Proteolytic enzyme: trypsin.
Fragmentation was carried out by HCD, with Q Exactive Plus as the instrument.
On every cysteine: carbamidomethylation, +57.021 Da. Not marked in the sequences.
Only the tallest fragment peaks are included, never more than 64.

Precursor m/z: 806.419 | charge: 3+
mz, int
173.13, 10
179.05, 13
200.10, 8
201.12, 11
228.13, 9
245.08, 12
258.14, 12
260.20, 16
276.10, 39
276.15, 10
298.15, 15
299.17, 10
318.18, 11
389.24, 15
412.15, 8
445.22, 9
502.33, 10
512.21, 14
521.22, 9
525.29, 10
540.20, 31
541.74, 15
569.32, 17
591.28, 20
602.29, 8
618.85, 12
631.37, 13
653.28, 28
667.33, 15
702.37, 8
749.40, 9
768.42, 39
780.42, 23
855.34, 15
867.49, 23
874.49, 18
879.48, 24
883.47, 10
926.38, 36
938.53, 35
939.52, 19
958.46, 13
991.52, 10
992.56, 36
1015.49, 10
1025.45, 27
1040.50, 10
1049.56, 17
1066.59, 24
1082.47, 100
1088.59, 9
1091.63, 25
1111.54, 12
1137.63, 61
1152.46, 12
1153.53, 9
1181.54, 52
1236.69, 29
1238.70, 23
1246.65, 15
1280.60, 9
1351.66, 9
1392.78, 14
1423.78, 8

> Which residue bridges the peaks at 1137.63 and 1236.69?
The difference is 99.06, which corresponds to valine (V), residue mass 99.07.

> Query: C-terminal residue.
It is lysine (K).

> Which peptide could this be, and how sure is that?
N(deam)ESAHISDAVGVVAQAVHELLEK (0.98)

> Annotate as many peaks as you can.
276.15: y2 | 389.24: y3 | 502.33: y4 | 631.37: y5 | 768.42: y6 | 867.49: y7 | 938.53: y8 | 1066.59: y9 | 1137.63: y10 | 569.32: y10^2+ | 1236.69: y11 | 618.85: y11^2+ | 1392.78: y13 | 939.52: y18^2+ | 245.08: b2 | 540.20: b5 | 653.28: b6 | 855.34: b8 | 926.38: b9 | 1025.45: b10 | 1082.47: b11 | 541.74: b11^2+ | 1181.54: b12 | 591.28: b12^2+ | 1280.60: b13 | 1351.66: b14 | 958.46: b19^2+ | 258.14: y2-H2O | 1049.56: y9-NH3 | 525.29: y9-NH3^2+ | 667.33: b14-H2O^2+ | 512.21: a5 | 173.13: internal-IS-CO | 200.10: internal-AQ | 201.12: internal-IS | 228.13: internal-AVG | 299.17: internal-VAQ